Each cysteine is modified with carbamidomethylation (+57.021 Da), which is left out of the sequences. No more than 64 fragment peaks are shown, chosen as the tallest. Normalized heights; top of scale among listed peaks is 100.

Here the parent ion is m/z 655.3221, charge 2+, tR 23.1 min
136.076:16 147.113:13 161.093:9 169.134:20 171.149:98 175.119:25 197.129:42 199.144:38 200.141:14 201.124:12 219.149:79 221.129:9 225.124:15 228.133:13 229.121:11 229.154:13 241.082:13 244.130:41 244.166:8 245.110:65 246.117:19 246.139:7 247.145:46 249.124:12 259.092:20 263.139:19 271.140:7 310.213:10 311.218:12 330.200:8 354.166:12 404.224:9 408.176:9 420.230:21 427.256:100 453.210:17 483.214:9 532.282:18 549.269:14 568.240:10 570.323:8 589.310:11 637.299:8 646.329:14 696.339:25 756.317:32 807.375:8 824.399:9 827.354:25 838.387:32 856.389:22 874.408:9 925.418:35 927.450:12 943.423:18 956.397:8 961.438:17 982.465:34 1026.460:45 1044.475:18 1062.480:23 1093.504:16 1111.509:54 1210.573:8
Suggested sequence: VVEGTQFECLK
Match probability: 90%
Mods: only the fixed ones
Share of listed intensity explained: 25%
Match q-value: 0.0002
Order not fixed by the main ion series: G4-T5, C9-L10
Identified fragments:
147.113: y1
171.149: a2
199.144: b2
420.230: y3
549.269: y4
646.329: prec-H2O^2
696.339: y5
807.375: y6-NH3
824.399: y6
982.465: y8
1093.504: y9-H2O
1111.509: y9
1210.573: y10

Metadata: Digested with trypsin. Run on Orbitrap Exploris 240, fragmented with HCD.